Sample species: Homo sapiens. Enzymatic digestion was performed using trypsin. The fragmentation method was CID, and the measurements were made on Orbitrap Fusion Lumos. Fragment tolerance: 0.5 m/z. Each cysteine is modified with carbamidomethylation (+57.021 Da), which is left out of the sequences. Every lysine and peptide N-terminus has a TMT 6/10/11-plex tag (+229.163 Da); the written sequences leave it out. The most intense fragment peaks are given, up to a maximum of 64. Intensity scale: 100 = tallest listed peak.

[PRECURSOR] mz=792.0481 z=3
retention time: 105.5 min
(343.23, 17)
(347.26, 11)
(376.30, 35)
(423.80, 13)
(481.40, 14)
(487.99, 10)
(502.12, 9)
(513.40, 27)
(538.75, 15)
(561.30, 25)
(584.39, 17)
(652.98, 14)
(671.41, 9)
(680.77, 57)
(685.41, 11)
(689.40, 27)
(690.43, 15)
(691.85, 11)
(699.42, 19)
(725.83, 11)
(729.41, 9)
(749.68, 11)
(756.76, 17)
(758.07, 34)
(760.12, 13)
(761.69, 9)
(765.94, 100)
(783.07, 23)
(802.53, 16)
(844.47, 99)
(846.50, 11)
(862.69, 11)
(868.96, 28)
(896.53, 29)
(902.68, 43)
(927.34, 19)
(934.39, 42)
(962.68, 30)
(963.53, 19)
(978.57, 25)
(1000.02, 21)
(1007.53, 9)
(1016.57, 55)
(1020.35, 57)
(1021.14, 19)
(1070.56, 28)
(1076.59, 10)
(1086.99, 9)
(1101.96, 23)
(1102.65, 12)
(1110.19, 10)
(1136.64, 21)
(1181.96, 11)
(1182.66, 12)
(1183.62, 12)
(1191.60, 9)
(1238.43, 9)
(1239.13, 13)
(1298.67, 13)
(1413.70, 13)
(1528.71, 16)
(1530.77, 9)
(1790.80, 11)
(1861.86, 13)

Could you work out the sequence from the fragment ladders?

Since the precursor at m/z 792.0481 has charge 3+, its neutral mass is 2373.122 Da.

Series: y; read from: C-terminus; start: water plus a proton (19.018):
y1 376.30: +357.28 = K(+229.16)
y2 513.40: +137.10 = H
y3 584.39: +70.99 = A
y4 699.42: +115.03 = D
y5 846.50: +147.08 = F
y7 1076.59: +230.09 = a gap that may be D + D, or E + T, or M + V (this step gives no order)
y8 1191.60: +115.01 = D
y? 1530.77: +339.17 = an unassigned stretch
Final y -> MH+: 843.36 = an unassigned stretch

b ladder, read from the N-terminal end, beginning with a proton (1.007):
b1 343.23: +342.22 = L/I with the terminal +229.16
b? 729.41: +386.18 = an unassigned stretch
b? 844.47: +115.06 = D
b? 1070.56: +226.09 = a gap that may be E + P, or L/I + L/I (this step gives no order)
b? 1183.62: +113.06 = L/I
b? 1298.67: +115.05 = D
b? 1413.70: +115.03 = D
b? 1528.71: +115.01 = D
b? 1790.80: +262.09 = a gap that may be D + F, or D + M(+15.99), or M + M, or V + Y (this step gives no order)
b? 1861.86: +71.06 = A
The gap from the last b ion to the whole peptide (MH+, less water) is 494.26, which corresponds to a gap that may be H + K(+229.16) (this step gives no order)

Reading, N- to C-terminus: L[386.18]D[226.09]LDDDFDAHK (unresolved stretches are given as masses). Read L as L or I.

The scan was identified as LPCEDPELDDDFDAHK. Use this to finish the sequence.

- PC(+57.02)E: calculated 386.126, observed 386.18
- PE: calculated 226.095, observed 226.09
Its calculated mass is 2373.120 Da, and the precursor gives 2373.122.

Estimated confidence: firm, 99%
Matched peaks: 343.23 b1, 376.30 y1, 423.80 y5++, 481.40 y6++, 513.40 y2, 538.75 y7++, 584.39 y3, 652.98 y9++, 699.42 y4, 729.41 b4, 765.94 y11++, 844.47 b5, 846.50 y5, 1000.02 b15++, 1007.53 y15-H2O++, 1016.57 y15++, 1070.56 b7, 1076.59 y7, 1183.62 b8, 1191.60 y8, 1298.67 b9, 1413.70 b10, 1528.71 b11, 1530.77 y11, 1790.80 b13, 1861.86 b14